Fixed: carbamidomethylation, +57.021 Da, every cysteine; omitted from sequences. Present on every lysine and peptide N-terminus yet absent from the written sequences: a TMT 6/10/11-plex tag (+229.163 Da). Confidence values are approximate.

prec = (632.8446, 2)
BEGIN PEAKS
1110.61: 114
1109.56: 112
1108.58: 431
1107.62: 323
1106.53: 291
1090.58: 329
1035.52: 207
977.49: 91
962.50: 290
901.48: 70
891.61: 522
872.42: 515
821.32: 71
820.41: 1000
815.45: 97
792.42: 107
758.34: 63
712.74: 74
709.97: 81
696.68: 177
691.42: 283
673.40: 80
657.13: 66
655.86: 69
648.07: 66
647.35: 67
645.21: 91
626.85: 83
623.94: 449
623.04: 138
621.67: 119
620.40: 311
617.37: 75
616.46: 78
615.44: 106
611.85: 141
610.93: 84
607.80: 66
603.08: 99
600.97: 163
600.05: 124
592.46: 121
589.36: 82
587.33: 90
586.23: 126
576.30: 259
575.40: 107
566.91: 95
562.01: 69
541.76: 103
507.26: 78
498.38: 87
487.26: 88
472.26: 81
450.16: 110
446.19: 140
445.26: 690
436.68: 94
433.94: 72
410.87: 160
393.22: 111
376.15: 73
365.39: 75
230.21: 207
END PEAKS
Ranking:
1. YGGLAEAAQR (0.99)
Molecular formula: C52[13C]4H90N15[15N]O17 | Backbone bonds with an ion: 9 of 9 | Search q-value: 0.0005 | Organism: Rattus norvegicus | Neutral mass: 1263.675 Da
Peak assignments: 445.26: y4 | 645.21: y6 | 758.34: y7 | 815.45: y8 | 872.42: y9 | 436.68: y9++ | 393.22: b1 | 450.16: b2 | 507.26: b3 | 620.40: b4 | 691.42: b5 | 820.41: b6 | 891.61: b7 | 962.50: b8 | 1090.58: b9 | 673.40: b5-H2O | 365.39: a1 | 592.46: a4 | 792.42: a6 | 623.94: precursor-H2O++ | 446.19: y4 isotope | 821.32: b6 isotope

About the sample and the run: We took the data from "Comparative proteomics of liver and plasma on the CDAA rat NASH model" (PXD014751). Organism: Rattus norvegicus. The sample: strain: Han Wistar (RjHan:WI); time: 12 weeks on diet; diet: CDAA and CSAA animals mixed in one TMT plex. Digestion: trypsin. The mass spectrometer used was Orbitrap Fusion Lumos, with CID as the fragmentation method. Low-resolution MS/MS; allow 0.5 m/z on fragment masses.